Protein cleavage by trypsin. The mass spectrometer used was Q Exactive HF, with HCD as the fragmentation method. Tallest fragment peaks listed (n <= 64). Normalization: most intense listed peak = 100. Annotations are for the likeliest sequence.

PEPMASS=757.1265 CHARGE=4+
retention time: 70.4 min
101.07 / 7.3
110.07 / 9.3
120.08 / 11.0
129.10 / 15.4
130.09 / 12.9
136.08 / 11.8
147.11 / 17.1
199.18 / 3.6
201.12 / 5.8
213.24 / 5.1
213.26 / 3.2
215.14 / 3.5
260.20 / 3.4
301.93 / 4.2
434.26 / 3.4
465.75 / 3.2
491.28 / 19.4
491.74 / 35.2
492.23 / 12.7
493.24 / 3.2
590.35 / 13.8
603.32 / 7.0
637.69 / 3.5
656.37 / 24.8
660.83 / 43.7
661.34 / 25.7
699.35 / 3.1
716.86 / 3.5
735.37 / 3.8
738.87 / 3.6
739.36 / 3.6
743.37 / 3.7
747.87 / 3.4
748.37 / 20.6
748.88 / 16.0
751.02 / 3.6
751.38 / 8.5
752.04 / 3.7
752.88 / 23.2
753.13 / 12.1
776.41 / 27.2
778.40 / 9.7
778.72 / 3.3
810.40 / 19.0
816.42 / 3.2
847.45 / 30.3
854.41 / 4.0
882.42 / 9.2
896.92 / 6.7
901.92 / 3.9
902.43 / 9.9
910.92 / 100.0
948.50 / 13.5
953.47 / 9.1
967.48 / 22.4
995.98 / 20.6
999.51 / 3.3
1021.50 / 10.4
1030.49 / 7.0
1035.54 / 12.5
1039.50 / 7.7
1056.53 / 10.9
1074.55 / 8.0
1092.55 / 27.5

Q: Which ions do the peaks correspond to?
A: 147.11 is y1; 260.20 is y2; 434.26 is y4; 491.28 is y5; 590.35 is y6; 776.41 is y8; 847.45 is y9; 948.50 is y10; 1035.54 is y11; 1092.55 is y12; 656.37 is b6; 603.32 is b10++; 660.83 is b11++; 752.88 is b13++; 810.40 is b14++; 882.42 is b16++; 910.92 is b17++; 967.48 is b18++; 995.98 is b19++; 1039.50 is b20++; 129.10 is y1-H2O; 130.09 is y1-NH3; 465.75 is y10-H2O++; 1074.55 is y12-H2O; 901.92 is b17-H2O++; 1030.49 is b20-H2O++; 201.12 is internal SL; 136.08 is imm. Y

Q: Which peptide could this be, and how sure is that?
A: IRSLADYRTEDPSDSGGLGSTADAVGSSLK
Confidence: high, 99%

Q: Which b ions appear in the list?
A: b6, b10, b11, b13, b14, b16, b17, b18, b19 and b20.